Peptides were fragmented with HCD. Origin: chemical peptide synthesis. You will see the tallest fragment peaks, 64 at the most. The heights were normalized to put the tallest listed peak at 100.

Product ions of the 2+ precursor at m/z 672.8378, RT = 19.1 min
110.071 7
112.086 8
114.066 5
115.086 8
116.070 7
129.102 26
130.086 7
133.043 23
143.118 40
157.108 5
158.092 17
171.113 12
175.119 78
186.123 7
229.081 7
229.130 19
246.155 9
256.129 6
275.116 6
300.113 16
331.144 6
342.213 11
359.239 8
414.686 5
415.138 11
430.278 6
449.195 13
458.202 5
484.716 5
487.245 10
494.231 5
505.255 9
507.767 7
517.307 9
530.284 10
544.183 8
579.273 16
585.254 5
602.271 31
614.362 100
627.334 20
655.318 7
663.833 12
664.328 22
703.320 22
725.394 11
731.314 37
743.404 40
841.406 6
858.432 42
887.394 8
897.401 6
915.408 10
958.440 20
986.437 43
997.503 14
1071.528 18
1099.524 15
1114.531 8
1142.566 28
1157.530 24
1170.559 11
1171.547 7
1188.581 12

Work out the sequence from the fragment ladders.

Precursor neutral mass is 1343.661 Da (m/z 672.8378, charge state 2+).

Starting from water plus a proton (19.018), the y series reads from the C-terminus:
y1 175.119: +156.101 = R
y2 246.155: +71.036 = A
y3 359.239: +113.084 = L/I
y4 430.278: +71.039 = A
y5 517.307: +87.029 = S
y6 614.362: +97.055 = P
y7 743.404: +129.042 = E
y8 858.432: +115.028 = D
The gap from the last y ion to the whole peptide (MH+) is 486.24, which corresponds to a gap that this step does not resolve

Reading the b ions from the N-terminus, with a proton (1.007) as the start:
b2 171.113: +170.106 = possibly A + V, or G + L/I
b3 331.144: +160.031 = C(+57.02)
b4 487.245: +156.101 = R
b5 602.271: +115.026 = D
b6 731.314: +129.043 = E
b8 915.408: +184.094 = possibly P + S
b9 986.437: +71.029 = A
b10 1099.524: +113.087 = L/I
b11 1170.559: +71.035 = A
Going from the last b ion to the whole peptide (MH+ minus water): 156.10 = R

What the steps support is [170.106]C(+57.02)RDEPSALAR; they leave the rest open. Mass does not tell L from I, so L stands for either.

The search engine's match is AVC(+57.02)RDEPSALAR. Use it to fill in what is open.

AV weighs 170.106, for the gap of 170.106.
Peptide mass: 1343.662 Da (calculated).

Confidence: 99%
What each peak is: 614.362 = y6, 175.119 = y1, 986.437 = b9, 858.432 = y8, 143.118 = a2, 743.404 = y7, 731.314 = b6, 602.271 = b5, 1142.566 = a11, 1157.530 = y10-NH3, 133.043 = C(cam) immonium, 703.320 = a6, 664.328 = p-NH3++, 958.440 = a9, 229.130 = y2-NH3, 1071.528 = a10, 158.092 = y1-NH3, 579.273 = y10-NH3++, 1099.524 = b10, 997.503 = y9-NH3, 449.195 = b8-H2O++, 171.113 = b2, 663.833 = p-H2O++, 342.213 = y3-NH3, 725.394 = y7-H2O, 1170.559 = b11, 487.245 = b4, 915.408 = b8, 517.307 = y5, 246.155 = y2, 112.086 = R-NH3 immonium, 359.239 = y3, 507.767 = y9++, 256.129 = int PSA, 841.406 = y8-NH3, 430.278 = y4, 331.144 = b3, 484.716 = b9-H2O++, 157.108 = y1-H2O, 414.686 = b7++, 458.202 = b8++